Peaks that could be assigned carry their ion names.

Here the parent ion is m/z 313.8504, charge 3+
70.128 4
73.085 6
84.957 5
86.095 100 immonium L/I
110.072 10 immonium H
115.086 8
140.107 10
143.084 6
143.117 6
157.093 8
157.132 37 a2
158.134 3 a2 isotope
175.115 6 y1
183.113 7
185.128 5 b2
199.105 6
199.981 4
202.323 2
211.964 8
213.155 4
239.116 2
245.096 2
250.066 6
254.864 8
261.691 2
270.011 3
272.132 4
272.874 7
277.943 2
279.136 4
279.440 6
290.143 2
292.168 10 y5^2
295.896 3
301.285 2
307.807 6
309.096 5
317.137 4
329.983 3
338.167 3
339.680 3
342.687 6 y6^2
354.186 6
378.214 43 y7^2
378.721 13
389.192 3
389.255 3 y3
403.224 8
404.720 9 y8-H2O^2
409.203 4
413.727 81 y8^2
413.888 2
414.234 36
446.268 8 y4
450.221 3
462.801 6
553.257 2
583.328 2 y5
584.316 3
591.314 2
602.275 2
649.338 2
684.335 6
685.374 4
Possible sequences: {"LAATHGTLR": "confident, 98%"}
PTMs: none
Mass error: -0.4 ppm
Share of listed intensity explained: 55%
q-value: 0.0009
Residues the ladder does not order: T7-L8

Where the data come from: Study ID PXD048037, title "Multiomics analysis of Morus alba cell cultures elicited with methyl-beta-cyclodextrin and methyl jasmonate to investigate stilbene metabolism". The sample derives from Morus alba. Sample conditions: material: suspension culture cells; extract: total protein, phenol extraction, tryptic digest. The proteins underwent trypsin digestion. Instrument: 6550 iFunnel Q-TOF LC/MS, CID.